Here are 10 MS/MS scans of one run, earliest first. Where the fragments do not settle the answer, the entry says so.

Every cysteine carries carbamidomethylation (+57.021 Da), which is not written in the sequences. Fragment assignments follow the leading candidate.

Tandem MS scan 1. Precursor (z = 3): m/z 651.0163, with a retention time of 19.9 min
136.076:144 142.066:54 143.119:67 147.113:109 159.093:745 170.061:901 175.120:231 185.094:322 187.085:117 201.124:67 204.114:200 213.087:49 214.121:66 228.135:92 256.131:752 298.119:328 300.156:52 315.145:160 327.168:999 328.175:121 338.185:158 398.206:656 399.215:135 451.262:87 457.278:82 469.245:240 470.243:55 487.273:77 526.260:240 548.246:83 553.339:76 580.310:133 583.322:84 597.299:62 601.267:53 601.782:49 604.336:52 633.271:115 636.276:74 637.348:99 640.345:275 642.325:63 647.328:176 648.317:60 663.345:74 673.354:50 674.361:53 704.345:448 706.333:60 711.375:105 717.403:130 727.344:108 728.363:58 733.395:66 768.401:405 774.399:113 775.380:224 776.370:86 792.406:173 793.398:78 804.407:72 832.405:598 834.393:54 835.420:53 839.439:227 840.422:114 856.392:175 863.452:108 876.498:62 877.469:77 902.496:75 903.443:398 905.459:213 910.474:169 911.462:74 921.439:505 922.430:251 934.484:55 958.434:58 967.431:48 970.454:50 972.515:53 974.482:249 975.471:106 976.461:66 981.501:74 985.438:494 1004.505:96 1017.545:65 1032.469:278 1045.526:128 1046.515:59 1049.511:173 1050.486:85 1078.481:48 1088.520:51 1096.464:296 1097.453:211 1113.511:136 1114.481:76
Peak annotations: y1 (147.113), y6 (717.403), y8 (902.496), y11^2+ (580.310), b4 (457.278), b5 (604.336), b7 (792.406), b8 (863.452), b9 (934.484), b10 (1049.511), b6-18 (673.354), b6-17 (674.361), b7-18 (774.399), b7-17 (775.380), b10-17 (1032.469), b11-18 (1088.520)
Likeliest peptide: K[+14.0157]SQVFSTAADGQTQVEIK (uncertain, 40%)

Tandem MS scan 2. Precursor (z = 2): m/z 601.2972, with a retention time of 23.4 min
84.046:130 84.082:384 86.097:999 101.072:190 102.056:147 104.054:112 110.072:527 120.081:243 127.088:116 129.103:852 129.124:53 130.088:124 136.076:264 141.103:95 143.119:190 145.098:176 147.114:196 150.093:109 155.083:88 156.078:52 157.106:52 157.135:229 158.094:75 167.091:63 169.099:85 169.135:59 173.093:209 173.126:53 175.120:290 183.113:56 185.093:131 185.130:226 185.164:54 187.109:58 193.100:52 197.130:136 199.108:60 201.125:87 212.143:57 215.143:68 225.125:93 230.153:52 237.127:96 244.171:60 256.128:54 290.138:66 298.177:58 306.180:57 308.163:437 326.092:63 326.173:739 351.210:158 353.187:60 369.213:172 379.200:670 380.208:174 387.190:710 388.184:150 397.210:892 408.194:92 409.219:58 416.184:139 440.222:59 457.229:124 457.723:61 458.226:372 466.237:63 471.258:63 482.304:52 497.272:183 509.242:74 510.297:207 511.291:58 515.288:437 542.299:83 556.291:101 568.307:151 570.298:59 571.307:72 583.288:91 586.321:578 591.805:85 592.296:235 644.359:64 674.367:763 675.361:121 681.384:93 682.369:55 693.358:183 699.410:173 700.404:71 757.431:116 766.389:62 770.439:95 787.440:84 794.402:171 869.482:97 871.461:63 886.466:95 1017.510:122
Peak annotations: y1 (175.120), y3 (409.219), y4 (556.291), y5 (693.358), y6 (794.402), y7^2+ (466.237), b3 (408.194), b4 (509.242), y1-17 (158.094), y7-18^2+ (457.229), y7-17^2+ (457.723), b6-18^2+ (388.184), prec-18^2+ (592.296), imm. E-18 (84.046), imm. L/I (86.097), imm. E (102.056), imm. H (110.072), imm. F (120.081)
Likeliest peptide: [+27.9949]-LEHTHFFSR (uncertain, 55%)

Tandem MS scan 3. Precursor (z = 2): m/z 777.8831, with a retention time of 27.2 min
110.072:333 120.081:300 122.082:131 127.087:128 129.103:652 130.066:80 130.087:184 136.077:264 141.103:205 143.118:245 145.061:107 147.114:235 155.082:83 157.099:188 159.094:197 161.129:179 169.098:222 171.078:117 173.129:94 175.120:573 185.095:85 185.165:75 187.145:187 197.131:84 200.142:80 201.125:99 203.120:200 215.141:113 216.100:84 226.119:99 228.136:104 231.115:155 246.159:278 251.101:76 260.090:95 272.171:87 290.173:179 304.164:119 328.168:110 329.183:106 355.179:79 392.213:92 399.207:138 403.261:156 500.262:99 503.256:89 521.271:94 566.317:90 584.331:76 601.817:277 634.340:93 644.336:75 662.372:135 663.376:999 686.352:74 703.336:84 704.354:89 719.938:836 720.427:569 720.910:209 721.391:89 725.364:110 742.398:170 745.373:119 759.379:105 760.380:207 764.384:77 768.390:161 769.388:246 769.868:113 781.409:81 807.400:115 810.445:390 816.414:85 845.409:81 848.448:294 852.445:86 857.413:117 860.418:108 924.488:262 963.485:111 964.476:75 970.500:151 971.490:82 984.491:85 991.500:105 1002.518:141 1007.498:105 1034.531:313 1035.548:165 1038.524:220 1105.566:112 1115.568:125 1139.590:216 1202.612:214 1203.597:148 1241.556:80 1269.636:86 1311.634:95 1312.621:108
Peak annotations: y1 (147.114), y2 (290.173), y3 (403.261), y4 (566.317), y5 (663.376), y6 (810.445), y7 (924.488), y8 (1038.524), y9 (1139.590), y11 (1311.634), b2 (157.099), y1-17 (130.087), b3-18 (226.119), a2 (129.103), internal-SGD (260.090), imm. F (120.081), imm. Y (136.077)
Likeliest peptide: VGSGDTNNFPYLE[+14.0157]K (probable, 85%)
Precursor mass error: +9.9 ppm | Species: Homo sapiens

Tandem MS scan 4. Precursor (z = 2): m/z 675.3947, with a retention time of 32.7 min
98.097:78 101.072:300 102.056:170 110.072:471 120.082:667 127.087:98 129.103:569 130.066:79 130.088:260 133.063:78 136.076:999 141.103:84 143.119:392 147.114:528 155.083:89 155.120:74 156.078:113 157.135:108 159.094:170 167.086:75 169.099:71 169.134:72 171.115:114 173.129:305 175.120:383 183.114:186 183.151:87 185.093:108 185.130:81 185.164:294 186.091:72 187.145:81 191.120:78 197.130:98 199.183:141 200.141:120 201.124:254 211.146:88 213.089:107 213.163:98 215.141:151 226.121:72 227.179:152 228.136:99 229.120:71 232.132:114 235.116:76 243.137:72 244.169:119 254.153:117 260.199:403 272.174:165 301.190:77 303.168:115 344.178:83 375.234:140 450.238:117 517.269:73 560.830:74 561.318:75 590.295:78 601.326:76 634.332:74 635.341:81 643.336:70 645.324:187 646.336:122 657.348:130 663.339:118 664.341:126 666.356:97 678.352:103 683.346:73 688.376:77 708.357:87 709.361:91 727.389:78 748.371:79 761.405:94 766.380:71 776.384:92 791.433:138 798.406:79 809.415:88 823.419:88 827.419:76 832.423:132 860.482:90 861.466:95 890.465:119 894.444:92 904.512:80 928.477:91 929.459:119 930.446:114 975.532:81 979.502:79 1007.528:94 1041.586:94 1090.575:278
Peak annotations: y1 (147.114), y2 (260.199), b2 (201.124), b6 (678.352), b7 (791.433), b8 (904.512), b9 (975.532), b10 (1090.575), y1-18 (129.103), y1-17 (130.088), b2-18 (183.114), a2 (173.129), imm. Y (136.076)
Likeliest peptide: SLYGK[+14.0157]DLIADLK (favoured, 65%) / SLYGKD[+14.0157]LIADLK (outside chance, 20%)
Too few site-determining ions to place the modification firmly.
Species: Homo sapiens

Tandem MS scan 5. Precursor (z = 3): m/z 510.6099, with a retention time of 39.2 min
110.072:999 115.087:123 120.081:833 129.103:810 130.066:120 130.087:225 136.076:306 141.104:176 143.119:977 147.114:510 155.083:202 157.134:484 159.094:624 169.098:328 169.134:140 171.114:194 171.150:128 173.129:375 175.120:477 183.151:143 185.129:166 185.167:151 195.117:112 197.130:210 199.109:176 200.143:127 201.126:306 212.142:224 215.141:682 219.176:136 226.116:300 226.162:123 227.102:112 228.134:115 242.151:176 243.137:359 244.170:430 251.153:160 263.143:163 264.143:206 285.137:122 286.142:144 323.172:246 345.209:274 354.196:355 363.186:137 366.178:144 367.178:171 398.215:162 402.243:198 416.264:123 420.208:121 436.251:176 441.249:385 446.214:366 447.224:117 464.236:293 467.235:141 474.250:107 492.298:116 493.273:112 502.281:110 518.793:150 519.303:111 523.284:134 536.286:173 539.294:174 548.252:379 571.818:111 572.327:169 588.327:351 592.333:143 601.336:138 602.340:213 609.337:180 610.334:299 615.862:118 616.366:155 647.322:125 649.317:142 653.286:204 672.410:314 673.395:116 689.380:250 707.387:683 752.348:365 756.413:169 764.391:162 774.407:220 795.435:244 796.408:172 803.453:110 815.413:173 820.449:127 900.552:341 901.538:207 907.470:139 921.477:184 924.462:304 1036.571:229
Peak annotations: y1 (175.120), y3 (402.243), y4 (588.327), y5 (774.407), y6 (921.477), b4 (441.249), b6 (609.337), b7 (756.413), imm. F (120.081), imm. W (159.094)
Likeliest peptide: K[+14.0157]PSNPAFWWINR (favoured, 70%)

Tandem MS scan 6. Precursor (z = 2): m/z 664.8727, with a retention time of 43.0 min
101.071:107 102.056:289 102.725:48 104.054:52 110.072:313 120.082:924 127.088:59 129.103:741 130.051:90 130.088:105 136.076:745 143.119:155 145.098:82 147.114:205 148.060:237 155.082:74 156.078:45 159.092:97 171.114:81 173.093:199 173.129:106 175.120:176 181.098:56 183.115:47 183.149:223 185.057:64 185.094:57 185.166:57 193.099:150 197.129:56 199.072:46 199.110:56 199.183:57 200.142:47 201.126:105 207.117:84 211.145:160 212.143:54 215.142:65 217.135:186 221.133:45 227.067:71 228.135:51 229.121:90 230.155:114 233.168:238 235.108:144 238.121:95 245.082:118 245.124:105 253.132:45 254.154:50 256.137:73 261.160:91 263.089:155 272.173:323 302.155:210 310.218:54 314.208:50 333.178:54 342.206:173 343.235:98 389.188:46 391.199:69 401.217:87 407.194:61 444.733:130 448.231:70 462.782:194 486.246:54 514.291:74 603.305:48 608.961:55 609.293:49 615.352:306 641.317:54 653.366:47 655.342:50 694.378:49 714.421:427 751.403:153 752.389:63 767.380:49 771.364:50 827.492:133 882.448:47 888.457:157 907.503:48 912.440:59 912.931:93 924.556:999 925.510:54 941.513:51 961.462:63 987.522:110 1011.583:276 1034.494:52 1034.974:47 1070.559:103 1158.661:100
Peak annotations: y1 (147.114), y3 (333.178), y6 (694.378), y7 (751.403), y8 (888.457), y8^2+ (444.733), y9 (987.522), b1 (130.051), b2 (229.121), b3 (342.206), y1-18 (129.103), y1-17 (130.088), a1 (102.056), a2 (201.126), a3 (314.208), imm. H (110.072), imm. F (120.082)
Likeliest peptide: [+27.9949]-TVIVHGFTLGEK (favoured, 70%)

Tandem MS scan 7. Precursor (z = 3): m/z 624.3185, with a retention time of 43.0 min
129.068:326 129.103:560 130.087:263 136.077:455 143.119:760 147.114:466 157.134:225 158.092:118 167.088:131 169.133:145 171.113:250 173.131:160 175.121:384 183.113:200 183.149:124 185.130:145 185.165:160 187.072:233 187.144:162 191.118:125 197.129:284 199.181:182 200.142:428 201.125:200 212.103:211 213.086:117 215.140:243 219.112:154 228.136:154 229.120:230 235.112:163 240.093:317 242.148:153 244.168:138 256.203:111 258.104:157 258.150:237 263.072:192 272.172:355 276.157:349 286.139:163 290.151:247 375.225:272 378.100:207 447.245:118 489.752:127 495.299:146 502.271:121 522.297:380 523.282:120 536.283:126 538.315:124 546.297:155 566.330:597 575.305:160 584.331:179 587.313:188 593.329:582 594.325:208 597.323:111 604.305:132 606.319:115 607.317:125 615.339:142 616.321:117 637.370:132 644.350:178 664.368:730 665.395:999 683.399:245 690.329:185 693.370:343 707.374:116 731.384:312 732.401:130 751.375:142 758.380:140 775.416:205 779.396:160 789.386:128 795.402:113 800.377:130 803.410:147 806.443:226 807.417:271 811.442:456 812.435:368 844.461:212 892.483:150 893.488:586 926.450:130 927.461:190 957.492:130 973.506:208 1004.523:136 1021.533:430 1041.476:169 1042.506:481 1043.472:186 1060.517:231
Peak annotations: y1 (147.114), y2 (276.157), y3 (375.225), y4 (522.297), y5 (593.329), y6 (664.368), y7 (811.442), y8 (926.450), y9 (1041.476), y14^2+ (807.417), b2 (258.104), b5 (584.331), b6 (683.399), b9 (1060.517), y1-18 (129.103), y1-17 (130.087), y2-18 (258.150), y14-64^2+ (775.416), b4-18 (495.299), b5-18 (566.330), b6-18 (665.395), b7-18 (812.435), b8-18 (927.461), b9-18 (1042.506), b9-17 (1043.472), b14-18^2+ (789.386), internal-FAA (290.151), internal-M[+15.9949]DD (378.100)
Likeliest peptide: EQLK[+14.0157]AVM[+15.9949]DDFAAFVEK (probable, 85%)
Precursor mass error: +8.2 ppm | Species: Homo sapiens

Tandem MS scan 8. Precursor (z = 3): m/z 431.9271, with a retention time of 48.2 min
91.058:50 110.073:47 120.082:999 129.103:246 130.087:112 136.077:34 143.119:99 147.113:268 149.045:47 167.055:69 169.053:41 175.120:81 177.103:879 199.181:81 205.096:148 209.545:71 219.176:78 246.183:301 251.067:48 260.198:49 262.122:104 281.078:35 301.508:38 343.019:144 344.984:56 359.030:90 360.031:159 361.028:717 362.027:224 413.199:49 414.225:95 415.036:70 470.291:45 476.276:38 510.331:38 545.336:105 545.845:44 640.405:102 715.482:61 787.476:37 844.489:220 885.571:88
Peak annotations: y1 (147.113), y2 (246.183), y6 (715.482), y8 (885.571), y10^2+ (545.336), b2 (205.096), b3 (262.122), y1-18 (129.103), y1-17 (130.087), a2 (177.103), imm. F (120.082)
Likeliest peptide: GFGFGLVK[+14.0157]LDVK (favoured, 65%) / GFGFGLVKLD[+14.0157]VK (outside chance, 20%)
Too few site-determining ions to place the modification firmly.
Species: Homo sapiens

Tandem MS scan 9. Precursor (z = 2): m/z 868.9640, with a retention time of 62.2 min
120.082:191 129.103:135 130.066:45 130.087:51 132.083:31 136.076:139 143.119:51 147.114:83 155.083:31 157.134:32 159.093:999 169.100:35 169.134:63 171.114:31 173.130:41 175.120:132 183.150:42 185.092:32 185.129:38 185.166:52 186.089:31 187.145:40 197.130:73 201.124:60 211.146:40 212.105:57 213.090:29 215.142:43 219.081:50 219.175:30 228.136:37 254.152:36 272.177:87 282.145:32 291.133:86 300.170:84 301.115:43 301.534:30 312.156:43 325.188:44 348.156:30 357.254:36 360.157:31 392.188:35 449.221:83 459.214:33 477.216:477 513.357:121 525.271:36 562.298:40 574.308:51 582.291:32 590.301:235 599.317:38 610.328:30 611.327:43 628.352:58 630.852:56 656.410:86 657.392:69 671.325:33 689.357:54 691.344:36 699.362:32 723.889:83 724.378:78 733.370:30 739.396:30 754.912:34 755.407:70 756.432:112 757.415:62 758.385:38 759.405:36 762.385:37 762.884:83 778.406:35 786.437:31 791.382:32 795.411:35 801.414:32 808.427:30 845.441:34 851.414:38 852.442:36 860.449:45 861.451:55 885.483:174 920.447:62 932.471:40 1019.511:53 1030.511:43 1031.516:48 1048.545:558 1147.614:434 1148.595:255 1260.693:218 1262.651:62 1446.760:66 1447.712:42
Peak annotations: y1 (147.114), y3 (357.254), y4 (513.357), y6 (756.432), y7 (885.483), y8 (1048.545), y9 (1147.614), y9^2+ (574.308), y10 (1260.693), y10^2+ (630.852), y11 (1446.760), y11^2+ (723.889), b2 (291.133), b3 (477.216), b4 (590.301), b5 (689.357), b6 (852.442), y1-18 (129.103), y1-17 (130.087), y6-17 (739.396), y8-17 (1031.516), a3 (449.221), prec-17^2+ (860.449), internal-PL-28 (183.150), internal-PL (211.146), internal-WL-28 (272.177), internal-WL (300.170), imm. Y (136.076), imm. W (159.093)
Likeliest peptide: [+27.9949]-YVWLVYEQDRPLK (probable, 90%)
Precursor mass error: +11.6 ppm | Species: Homo sapiens

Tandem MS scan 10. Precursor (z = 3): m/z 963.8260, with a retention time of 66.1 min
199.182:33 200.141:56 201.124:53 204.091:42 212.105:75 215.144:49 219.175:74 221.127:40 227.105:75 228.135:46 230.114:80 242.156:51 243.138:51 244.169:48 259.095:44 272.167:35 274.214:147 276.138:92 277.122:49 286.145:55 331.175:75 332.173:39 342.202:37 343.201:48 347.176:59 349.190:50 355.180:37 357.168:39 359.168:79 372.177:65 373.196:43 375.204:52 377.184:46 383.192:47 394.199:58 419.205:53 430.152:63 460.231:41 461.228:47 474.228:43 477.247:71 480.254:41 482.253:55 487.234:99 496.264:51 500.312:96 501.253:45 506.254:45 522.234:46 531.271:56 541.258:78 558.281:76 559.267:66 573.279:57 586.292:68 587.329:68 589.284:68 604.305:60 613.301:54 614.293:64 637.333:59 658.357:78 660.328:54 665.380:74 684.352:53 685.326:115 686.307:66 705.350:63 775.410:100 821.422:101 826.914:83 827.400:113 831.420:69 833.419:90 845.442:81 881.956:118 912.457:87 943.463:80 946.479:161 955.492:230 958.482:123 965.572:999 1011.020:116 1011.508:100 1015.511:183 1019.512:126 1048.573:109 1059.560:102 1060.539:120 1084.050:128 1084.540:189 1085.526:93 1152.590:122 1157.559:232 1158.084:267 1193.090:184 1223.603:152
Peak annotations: y2 (274.214), y4 (500.312), y5 (587.329), y7 (821.422), y8 (958.482), y9 (1015.511), y10 (1152.590), y11 (1223.603), y16^2+ (881.956), y17^2+ (955.492), y18^2+ (1019.512), y19^2+ (1084.050), y20^2+ (1157.559), y21^2+ (1193.090), b3 (230.114), b4 (377.184), y12-17^2+ (660.328), y17-18^2+ (946.479), y18-17^2+ (1011.020), b3-18 (212.105), b4-18 (359.168), b5-18 (487.234), b7-18 (705.350)
Likeliest peptide: AGTFQAFEQFGQQLLAHGHYASPEIK[+14.0157] (uncertain, 60%) / AGTFQAFEQFGQQLLAHGHYASPE[+14.0157]IK (outside chance, 25%)
Too few site-determining ions to place the modification firmly.
Species: Homo sapiens

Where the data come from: The analysed material came from Homo sapiens. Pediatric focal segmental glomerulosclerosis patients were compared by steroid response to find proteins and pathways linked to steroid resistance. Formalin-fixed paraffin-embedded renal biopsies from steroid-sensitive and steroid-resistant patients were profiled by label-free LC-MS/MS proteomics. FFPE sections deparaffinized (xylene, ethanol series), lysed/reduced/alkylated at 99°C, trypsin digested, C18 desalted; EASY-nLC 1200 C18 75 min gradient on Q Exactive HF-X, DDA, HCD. Recorded for this sample: material: kidney biopsy, formalin-fixed paraffin-embedded; clinical group: focal segmental glomerulosclerosis (children). Protease used: trypsin. Fragmentation = HCD.